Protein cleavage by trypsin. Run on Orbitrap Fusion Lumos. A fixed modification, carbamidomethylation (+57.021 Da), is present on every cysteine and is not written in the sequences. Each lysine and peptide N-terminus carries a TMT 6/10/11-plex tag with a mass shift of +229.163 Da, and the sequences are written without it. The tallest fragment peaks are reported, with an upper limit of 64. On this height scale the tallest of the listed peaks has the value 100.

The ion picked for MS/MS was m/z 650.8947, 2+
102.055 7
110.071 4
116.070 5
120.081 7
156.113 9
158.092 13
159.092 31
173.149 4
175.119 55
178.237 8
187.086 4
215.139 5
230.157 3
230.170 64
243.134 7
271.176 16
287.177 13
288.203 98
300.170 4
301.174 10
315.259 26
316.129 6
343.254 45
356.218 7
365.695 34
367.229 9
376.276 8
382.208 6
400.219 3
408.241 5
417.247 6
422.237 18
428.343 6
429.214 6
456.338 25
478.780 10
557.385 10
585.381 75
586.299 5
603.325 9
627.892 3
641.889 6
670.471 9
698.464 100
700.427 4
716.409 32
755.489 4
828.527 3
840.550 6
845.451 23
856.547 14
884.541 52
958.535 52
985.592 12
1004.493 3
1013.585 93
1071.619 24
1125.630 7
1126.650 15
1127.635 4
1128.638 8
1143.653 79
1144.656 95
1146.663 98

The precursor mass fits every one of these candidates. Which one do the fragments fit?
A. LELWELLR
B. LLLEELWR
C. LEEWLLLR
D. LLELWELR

Result: D, LLELWELR.

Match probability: 99%
Fragment annotation: 102.055 = imm(E); 158.092 = y1-NH3; 159.092 = imm(W); 175.119 = y1; 215.139 = internal-LE-CO; 230.170 = whole tag; 243.134 = internal-LE; 271.176 = y2-NH3; 288.203 = y2; 300.170 = internal-LW; 315.259 = a1; 316.129 = internal-WE; 343.254 = b1; 356.218 = internal-LEL; 400.219 = y3-NH3; 417.247 = y3; 428.343 = a2; 429.214 = internal-ELW; 456.338 = b2; 557.385 = a3; 585.381 = b3; 586.299 = y4-NH3; 603.325 = y4; 641.889 = precursor-H2O(2+); 670.471 = a4; 698.464 = b4; 716.409 = y5; 845.451 = y6; 856.547 = a5; 884.541 = b5; 958.535 = y7; 985.592 = a6; 1013.585 = b6